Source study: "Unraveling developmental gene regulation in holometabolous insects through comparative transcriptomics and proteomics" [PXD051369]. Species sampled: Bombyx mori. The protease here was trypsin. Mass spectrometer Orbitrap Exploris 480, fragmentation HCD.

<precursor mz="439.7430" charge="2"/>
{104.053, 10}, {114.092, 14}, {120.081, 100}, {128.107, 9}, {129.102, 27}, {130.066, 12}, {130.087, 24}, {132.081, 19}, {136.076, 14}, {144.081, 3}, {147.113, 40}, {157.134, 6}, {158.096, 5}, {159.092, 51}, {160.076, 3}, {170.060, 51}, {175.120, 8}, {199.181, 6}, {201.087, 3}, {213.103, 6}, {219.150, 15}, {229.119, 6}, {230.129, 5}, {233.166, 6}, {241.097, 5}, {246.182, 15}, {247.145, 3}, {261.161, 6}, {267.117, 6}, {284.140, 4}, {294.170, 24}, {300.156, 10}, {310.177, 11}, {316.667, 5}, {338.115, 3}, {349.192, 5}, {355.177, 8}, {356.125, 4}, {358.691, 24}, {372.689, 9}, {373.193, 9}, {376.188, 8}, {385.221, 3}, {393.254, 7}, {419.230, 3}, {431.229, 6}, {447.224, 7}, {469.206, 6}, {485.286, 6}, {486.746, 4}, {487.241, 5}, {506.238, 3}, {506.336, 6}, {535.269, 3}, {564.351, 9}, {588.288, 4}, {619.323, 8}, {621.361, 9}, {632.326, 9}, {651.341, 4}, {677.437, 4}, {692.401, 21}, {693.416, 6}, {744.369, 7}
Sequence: WADLFVK (confidence 0.99)
Modified residues: none
Calculated mass: 877.4698 Da
Backbone bonds with an ion: 6 of 6
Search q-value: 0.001
Observed mass: 877.471 Da
Peaks accounted for:
| m/z | ion |
|---|---|
| 120.081 | imm(F) |
| 129.102 | y1-H2O |
| 130.087 | y1-NH3 |
| 147.113 | y1 |
| 159.092 | imm(W) |
| 230.129 | a2 |
| 246.182 | y2 |
| 300.156 | internal ADL |
| 376.188 | internal DLF |
| 393.254 | y3 |
| 431.229 | prec-NH3^2 |
| 447.224 | internal ADLF |
| 506.336 | y4 |
| 621.361 | y5 |
| 692.401 | y6 |